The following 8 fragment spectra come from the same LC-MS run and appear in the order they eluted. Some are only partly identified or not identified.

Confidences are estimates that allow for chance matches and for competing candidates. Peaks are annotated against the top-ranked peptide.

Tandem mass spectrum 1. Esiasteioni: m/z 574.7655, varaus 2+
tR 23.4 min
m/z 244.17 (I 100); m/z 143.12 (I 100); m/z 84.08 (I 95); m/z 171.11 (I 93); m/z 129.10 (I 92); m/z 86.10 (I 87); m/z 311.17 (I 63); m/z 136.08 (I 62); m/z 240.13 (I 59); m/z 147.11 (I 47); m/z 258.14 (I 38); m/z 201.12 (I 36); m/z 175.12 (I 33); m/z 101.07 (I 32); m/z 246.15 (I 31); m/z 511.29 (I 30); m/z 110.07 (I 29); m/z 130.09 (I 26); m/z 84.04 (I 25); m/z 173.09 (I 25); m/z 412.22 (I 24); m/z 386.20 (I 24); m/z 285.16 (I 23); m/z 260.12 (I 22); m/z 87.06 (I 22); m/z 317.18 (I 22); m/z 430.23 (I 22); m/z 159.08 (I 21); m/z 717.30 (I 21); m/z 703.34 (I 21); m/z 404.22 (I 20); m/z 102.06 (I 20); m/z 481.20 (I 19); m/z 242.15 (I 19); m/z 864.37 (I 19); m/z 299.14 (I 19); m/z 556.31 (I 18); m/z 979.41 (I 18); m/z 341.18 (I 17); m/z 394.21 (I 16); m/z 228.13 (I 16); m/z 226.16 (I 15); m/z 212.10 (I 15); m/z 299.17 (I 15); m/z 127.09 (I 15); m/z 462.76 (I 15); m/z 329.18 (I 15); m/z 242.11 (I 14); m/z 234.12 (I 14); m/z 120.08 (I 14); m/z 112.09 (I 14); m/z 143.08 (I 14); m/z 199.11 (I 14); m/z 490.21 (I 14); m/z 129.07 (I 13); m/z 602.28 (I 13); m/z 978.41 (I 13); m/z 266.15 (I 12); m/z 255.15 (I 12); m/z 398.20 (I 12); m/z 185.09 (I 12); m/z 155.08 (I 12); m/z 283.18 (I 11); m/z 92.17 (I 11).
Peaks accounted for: 147.11 y1, 244.17 y2, 602.28 y5, 717.30 y6, 864.37 y7, 978.41 y8, 171.11 b2, 285.16 b3, 129.10 y1-H2O, 130.09 y1-NH3, 226.16 y2-H2O, 341.18 y3-H2O, 481.20 y8-NH3 2+, 143.12 a2, 84.04 imm(E-H2O), 84.08 imm(K-NH3), 87.06 imm(N), 102.06 imm(E), 120.08 imm(F)
Suggested sequence: VANFDENDPK
Match probability: 99%

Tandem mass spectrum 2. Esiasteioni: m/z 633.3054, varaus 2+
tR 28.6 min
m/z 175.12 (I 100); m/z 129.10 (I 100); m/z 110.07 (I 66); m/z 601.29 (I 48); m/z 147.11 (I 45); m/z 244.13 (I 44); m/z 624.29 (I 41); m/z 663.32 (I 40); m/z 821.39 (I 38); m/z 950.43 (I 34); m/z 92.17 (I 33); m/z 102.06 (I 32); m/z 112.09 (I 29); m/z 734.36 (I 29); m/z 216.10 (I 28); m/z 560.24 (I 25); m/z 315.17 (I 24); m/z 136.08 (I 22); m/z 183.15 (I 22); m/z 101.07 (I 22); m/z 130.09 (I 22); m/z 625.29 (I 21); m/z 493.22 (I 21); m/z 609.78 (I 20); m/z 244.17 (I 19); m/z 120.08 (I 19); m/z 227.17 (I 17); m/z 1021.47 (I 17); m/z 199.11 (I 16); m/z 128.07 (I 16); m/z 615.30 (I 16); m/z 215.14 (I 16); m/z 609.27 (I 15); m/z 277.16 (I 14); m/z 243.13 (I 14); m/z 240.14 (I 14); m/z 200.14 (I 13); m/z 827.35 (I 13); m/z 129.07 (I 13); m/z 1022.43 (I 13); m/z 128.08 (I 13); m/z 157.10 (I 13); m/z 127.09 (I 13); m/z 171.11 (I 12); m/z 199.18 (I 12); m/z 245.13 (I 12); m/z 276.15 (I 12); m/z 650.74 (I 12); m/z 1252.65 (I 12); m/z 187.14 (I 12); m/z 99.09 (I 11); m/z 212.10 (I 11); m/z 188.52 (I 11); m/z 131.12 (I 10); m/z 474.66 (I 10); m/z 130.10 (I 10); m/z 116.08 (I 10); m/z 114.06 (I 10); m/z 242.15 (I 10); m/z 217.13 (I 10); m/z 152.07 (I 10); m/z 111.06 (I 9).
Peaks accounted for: 175.12 y1, 493.22 y4, 663.32 y6, 734.36 y7, 821.39 y8, 950.43 y9, 1021.47 y10, 244.13 b3, 315.17 b4, 245.13 y2-NH3, 624.29 precursor-NH3 2+, 216.10 internal-SAG, 242.15 internal-AGL, 102.06 imm(E), 112.09 imm(R-NH3)
Suggested sequence: SGVAESAGLAC(cam)SR as its M+1 isotope
Match probability: 99%

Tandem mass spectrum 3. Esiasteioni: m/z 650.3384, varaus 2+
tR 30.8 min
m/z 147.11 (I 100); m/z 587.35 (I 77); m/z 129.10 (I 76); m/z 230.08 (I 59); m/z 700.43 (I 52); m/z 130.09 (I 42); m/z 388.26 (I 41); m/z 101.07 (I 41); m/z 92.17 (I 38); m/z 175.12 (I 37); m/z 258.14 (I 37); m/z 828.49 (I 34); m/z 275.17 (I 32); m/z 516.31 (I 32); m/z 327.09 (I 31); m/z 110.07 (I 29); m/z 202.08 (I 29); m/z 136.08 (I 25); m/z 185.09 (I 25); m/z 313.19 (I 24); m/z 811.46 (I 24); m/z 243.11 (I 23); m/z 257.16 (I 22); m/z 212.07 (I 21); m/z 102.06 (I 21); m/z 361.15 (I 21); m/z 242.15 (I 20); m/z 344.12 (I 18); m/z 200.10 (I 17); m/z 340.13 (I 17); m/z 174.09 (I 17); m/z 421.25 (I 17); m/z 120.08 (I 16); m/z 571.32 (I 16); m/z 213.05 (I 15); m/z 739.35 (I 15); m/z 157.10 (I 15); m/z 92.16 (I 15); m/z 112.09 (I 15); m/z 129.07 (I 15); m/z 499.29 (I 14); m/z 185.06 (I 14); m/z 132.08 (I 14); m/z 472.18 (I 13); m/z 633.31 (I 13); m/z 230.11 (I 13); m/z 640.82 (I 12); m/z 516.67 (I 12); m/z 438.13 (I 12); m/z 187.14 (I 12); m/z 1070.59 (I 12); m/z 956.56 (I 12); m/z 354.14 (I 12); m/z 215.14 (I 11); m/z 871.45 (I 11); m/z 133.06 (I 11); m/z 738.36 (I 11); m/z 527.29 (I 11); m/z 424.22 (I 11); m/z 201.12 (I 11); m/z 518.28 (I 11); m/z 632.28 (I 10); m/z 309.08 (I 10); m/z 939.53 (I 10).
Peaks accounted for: 147.11 y1, 275.17 y2, 388.26 y3, 516.31 y4, 587.35 y5, 700.43 y6, 828.49 y7, 956.56 y8, 1070.59 y9, 230.08 b2, 344.12 b3, 472.18 b4, 129.10 y1-H2O, 130.09 y1-NH3, 257.16 y2-H2O, 258.14 y2-NH3, 499.29 y4-NH3, 811.46 y7-NH3, 939.53 y8-NH3, 527.29 y9-NH3 2+, 212.07 b2-H2O, 213.05 b2-NH3, 327.09 b3-NH3, 202.08 a2, 200.10 internal-AQ, 242.15 internal-QL, 243.11 internal-NQ, 313.19 internal-QLA, 101.07 imm(Q)
Suggested sequence: N(deam)NNQQLAQLQK
Match probability: 70%
Other candidates: NN(deam)NQQLAQLQK (30%)
The fragments leave the site open.

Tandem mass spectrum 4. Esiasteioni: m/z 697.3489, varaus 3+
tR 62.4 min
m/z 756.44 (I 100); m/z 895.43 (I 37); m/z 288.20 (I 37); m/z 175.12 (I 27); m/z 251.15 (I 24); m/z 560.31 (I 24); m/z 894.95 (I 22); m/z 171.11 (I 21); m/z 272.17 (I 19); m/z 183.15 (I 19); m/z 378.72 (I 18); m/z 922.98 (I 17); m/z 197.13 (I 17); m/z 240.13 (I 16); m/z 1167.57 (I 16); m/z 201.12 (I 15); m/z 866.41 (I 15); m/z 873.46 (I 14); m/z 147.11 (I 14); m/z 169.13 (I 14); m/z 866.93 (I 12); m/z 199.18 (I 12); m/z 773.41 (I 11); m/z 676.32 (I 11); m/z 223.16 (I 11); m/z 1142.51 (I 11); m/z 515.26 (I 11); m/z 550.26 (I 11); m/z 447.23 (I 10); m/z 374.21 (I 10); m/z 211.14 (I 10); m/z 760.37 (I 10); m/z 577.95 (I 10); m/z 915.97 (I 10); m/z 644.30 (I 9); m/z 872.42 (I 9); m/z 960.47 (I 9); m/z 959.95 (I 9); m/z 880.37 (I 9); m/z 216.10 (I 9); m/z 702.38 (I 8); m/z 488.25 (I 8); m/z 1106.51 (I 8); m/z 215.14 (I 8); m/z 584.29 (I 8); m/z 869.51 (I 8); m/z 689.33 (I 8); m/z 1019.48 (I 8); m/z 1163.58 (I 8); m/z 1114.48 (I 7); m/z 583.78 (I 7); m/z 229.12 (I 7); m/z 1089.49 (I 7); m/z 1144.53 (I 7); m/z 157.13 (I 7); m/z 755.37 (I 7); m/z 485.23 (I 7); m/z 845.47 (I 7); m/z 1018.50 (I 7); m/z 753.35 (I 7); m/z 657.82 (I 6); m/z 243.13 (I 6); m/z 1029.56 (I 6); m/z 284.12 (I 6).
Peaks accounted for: 175.12 y1, 447.23 y4, 560.31 y5, 756.44 y7, 378.72 y7 2+, 869.51 y8, 201.12 b2, 1089.49 b11, 872.42 y17-NH3 2+, 755.37 b8-H2O
Suggested sequence: VTQATSNASNDMLPVITGNR as its M+1 isotope
Match probability: 65%
Other candidates: VTQATSNASN(deam)DMLPVITGNR (15%); VTQATSN(deam)ASNDMLPVITGNR (5%)
The 1 Da shift has two readings: isotope or deamidation.

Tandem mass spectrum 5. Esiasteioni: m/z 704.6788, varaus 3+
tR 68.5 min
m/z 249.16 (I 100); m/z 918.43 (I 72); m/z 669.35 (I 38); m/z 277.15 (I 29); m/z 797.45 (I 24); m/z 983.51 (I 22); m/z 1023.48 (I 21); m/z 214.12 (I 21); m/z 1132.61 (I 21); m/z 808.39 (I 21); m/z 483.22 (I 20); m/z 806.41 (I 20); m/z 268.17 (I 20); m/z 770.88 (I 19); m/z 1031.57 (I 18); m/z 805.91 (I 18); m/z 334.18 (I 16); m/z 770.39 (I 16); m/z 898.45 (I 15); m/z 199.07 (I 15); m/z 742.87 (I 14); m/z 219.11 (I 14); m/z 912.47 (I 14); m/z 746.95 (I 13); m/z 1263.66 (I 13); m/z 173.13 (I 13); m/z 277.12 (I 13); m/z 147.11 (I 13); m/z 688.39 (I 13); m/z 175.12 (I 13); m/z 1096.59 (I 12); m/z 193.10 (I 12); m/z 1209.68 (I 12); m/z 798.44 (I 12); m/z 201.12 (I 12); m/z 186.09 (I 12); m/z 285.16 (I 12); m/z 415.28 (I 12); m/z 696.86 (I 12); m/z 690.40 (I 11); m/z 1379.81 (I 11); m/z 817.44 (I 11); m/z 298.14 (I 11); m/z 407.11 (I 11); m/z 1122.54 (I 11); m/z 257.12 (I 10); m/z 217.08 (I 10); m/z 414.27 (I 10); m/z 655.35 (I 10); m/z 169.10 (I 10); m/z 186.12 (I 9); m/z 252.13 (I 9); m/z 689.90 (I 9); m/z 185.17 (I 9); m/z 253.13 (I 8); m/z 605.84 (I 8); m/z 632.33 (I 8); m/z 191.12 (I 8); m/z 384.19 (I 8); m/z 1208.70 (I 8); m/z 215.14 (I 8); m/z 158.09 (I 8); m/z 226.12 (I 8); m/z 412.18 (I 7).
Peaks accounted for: 253.13 y2, 669.35 y5, 797.45 y6, 912.47 y7, 983.51 y8, 1096.59 y9, 1209.68 y10, 742.87 y12 2+, 808.39 y13 2+, 918.43 y15 2+, 277.15 b2, 334.18 b3, 249.16 a2, 407.11 internal-MC(cam)D
Suggested sequence: YLGYMC(cam)DLLADKPYRPH
Match probability: 99%

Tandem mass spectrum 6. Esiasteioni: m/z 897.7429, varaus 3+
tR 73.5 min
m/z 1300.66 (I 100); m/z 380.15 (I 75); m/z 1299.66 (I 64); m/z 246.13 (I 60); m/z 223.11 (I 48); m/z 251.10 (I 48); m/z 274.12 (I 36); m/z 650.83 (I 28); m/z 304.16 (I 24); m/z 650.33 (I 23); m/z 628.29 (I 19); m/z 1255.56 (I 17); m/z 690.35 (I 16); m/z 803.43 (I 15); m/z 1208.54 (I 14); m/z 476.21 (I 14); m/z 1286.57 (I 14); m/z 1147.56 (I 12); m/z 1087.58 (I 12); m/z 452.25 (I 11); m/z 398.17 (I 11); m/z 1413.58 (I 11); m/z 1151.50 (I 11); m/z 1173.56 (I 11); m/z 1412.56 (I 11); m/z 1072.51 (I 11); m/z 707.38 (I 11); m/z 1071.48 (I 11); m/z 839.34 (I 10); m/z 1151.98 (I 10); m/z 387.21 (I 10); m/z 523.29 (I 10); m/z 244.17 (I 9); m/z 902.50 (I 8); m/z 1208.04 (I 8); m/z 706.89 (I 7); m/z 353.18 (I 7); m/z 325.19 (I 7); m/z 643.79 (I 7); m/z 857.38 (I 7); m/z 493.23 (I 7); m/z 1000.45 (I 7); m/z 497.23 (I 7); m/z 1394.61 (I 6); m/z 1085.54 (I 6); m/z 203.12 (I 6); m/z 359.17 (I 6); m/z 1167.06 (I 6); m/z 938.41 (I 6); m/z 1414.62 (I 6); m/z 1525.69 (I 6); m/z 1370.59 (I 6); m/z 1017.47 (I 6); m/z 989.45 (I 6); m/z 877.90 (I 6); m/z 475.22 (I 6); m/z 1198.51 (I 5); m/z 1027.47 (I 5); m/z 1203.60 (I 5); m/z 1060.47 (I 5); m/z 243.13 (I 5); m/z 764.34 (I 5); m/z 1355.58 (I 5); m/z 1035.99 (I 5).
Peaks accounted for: 1027.47 y8, 1255.56 y10, 628.29 y10 2+, 1370.59 y11, 877.90 y15 2+, 1000.45 y17 2+, 1208.54 b11
Suggested sequence: LSTQDFNMAAEIDPMNSDVYHHR
Match probability: 85%

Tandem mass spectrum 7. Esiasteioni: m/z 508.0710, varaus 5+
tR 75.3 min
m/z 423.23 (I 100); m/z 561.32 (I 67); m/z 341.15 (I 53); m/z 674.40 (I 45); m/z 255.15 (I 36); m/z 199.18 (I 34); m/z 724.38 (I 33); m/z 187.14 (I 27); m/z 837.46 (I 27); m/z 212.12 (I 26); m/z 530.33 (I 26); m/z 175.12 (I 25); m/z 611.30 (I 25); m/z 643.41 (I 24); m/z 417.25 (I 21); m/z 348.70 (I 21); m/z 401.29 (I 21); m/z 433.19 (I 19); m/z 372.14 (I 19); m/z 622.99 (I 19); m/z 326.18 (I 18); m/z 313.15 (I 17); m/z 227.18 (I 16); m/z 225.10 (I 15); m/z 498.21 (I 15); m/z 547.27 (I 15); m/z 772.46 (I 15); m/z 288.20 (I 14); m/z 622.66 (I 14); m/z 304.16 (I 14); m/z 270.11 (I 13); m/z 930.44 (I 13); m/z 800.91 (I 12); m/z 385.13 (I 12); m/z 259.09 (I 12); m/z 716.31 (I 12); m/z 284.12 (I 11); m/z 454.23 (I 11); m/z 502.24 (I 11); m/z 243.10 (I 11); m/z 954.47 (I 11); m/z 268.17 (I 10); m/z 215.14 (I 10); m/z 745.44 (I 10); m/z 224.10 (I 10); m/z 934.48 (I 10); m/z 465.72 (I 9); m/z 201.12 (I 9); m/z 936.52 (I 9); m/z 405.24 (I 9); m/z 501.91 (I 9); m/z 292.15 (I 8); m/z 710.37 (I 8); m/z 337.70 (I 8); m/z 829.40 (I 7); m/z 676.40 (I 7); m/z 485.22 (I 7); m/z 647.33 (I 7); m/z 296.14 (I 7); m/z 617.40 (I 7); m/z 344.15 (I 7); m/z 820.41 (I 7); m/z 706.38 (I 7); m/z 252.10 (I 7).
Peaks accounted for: 255.15 y2, 326.18 y3, 423.23 y4, 212.12 y4 2+, 954.47 y9, 227.18 b2, 611.30 b5, 724.38 b6, 837.46 b7, 622.66 b17 3+, 706.38 b6-H2O, 199.18 a2, 268.17 internal-PAV, 284.12 internal-PAD, 296.14 internal-ASH, 385.13 internal-SHC(cam), 433.19 internal-ASHH, 498.21 internal-LSHC(cam), 622.99 b17 3+ M+1
Suggested sequence: LLSHC(cam)LLVTLASHHPADFTPAVH
Match probability: 90%

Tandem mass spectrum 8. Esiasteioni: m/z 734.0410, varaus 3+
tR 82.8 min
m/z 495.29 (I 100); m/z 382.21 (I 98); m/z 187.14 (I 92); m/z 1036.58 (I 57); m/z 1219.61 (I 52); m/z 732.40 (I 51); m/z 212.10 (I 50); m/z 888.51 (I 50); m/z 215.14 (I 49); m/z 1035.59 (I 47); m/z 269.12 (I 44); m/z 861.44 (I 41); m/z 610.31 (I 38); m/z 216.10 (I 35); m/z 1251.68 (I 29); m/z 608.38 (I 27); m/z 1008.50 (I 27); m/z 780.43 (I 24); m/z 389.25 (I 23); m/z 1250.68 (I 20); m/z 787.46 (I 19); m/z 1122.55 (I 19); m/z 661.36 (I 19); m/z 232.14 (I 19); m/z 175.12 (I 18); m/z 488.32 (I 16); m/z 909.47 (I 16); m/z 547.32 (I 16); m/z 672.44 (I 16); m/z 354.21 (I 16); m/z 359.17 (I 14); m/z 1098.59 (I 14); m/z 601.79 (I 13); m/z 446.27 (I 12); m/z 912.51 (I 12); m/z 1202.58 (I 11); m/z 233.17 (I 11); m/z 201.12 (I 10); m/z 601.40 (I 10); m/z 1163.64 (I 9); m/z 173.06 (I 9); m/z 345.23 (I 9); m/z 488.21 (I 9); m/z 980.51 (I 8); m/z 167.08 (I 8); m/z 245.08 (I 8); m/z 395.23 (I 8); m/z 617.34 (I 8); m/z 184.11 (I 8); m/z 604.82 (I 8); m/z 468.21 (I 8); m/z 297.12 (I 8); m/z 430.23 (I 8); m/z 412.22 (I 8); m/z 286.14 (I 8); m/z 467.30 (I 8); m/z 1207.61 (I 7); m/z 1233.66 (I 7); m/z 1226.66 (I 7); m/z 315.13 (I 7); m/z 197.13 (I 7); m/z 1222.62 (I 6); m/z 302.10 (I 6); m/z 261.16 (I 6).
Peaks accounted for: nothing assigned
Suggested sequence: none found

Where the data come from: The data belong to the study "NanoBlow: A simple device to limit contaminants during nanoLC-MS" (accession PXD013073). The analysed material came from Mus musculus. Conditions of this sample: material: brain tryptic digest; dose: 100 ng peptide injected. The peptides result from digestion with trypsin. Run on Q Exactive, fragmented with HCD.